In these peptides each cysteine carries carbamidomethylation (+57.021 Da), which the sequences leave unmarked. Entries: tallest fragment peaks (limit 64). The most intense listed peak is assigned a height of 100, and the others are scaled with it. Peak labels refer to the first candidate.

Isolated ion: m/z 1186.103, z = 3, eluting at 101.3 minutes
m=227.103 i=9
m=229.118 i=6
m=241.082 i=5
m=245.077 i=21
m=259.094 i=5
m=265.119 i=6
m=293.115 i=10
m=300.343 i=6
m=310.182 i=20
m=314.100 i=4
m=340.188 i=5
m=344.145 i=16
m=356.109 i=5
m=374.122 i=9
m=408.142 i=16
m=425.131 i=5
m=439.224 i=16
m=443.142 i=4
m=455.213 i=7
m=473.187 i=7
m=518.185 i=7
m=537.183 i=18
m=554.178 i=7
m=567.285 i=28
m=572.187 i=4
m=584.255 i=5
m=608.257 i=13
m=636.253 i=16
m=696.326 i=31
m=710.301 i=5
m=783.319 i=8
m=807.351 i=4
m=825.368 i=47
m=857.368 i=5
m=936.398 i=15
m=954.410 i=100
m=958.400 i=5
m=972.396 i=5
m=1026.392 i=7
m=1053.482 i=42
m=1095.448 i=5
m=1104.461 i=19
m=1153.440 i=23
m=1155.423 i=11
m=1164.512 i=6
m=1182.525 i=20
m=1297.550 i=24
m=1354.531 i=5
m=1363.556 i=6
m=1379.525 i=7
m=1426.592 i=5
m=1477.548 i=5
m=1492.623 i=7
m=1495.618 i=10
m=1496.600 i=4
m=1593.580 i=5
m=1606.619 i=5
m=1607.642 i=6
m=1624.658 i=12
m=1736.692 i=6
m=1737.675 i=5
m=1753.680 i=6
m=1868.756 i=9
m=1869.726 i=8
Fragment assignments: 227.103 (internal EP), 229.118 (internal EV), 241.082 (internal EE-H2O), 245.077 (internal ED), 259.094 (internal EE), 265.119 (a2+), 293.115 (b2+), 310.182 (y2+), 340.188 (internal PEL), 344.145 (internal DEV), 356.109 (internal EDE-H2O), 374.122 (internal EDE), 408.142 (b3+), 439.224 (y3+), 455.213 (internal PELD), 473.187 (internal EDEV), 537.183 (b4+), 567.285 (y4+), 584.255 (internal PELDE), 608.257 (a5+), 636.253 (b5+), 696.326 (y5+), 783.319 (b6+), 807.351 (y6-H2O+), 825.368 (y6+), 936.398 (y7-H2O+), 954.410 (y7+), 1053.482 (y8+), 1104.461 (y18-H3PO4++), 1153.440 (y18++), 1164.512 (y9-H2O+), 1182.525 (y9+), 1297.550 (y10+), 1379.525 (b12-H3PO4+), 1426.592 (y11+), 1492.623 (b13-H3PO4+), 1495.618 (y12-H3PO4+), 1593.580 (y12+), 1607.642 (b14-H3PO4+), 1624.658 (y13-H3PO4+), 1736.692 (b15-H3PO4+)
Best match: YEDEVFGDS(ph)EPELDEES(ph)EDEVEEEQEER(+6) (confidence 99%)
Formula: C133[13C]6H202N32O73P2 | Intensity explained: 82% | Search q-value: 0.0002 | Protein match: Ras GTPase-activating protein-binding protein 2 (G3BP2, Q9UN86) | Position in protein: 133-160 | Stretches of unproven order: Y1-E2, G7-E10, P11-E16, E27-R28

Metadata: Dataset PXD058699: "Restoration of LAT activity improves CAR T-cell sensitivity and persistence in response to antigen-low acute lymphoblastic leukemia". Organism of origin: Homo sapiens. Sample details: strain: Jurkat (CD22BBz CAR clone) co-incubated with NALM6; material: cells; time: 15 min co-incubation; extract: phosphopeptides (TiO2 and Fe-NTA enrichment); fraction: high pH fraction 6. Digestion of the proteins employed trypsin. Fragmentation by HCD; spectra measured on Q Exactive HF-X.